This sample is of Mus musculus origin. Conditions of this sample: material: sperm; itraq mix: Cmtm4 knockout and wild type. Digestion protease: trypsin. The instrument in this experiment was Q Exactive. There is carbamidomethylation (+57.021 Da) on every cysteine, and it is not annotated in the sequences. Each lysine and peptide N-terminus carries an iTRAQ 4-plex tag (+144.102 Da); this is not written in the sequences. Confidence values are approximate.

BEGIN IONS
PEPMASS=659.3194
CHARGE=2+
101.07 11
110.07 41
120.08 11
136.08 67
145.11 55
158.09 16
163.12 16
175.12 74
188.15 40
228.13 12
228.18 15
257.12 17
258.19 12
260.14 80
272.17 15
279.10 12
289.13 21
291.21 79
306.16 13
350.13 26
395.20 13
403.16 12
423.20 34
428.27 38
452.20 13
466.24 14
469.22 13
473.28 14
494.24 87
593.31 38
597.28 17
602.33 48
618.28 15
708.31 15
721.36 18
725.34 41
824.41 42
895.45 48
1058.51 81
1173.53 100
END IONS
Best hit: DYAVQQYMR
Probability: 99%
Modified residues: only the fixed ones; Precursor mass error: -4.7 ppm; Intensity explained: 63%; Bonds covered: 8 of 8; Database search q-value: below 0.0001; Taxon: Mus musculus; Observed mass: 1316.624 Da; Order not shown by the fragments: none
Fragment annotation: 101.07 is Imm-Q; 136.08 is Imm-Y; 145.11 is whole tag; 158.09 is y1-NH3; 175.12 is y1; 228.13 is VQ internal; 257.12 is QQ internal; 260.14 is b1; 289.13 is y2-NH3; 306.16 is y2; 395.20 is a2; 423.20 is b2; 452.20 is y3-NH3; 466.24 is a3; 469.22 is y3; 494.24 is b3; 593.31 is b4; 597.28 is y4; 708.31 is y5-NH3; 721.36 is b5; 725.34 is y5; 824.41 is y6; 895.45 is y7; 1058.51 is y8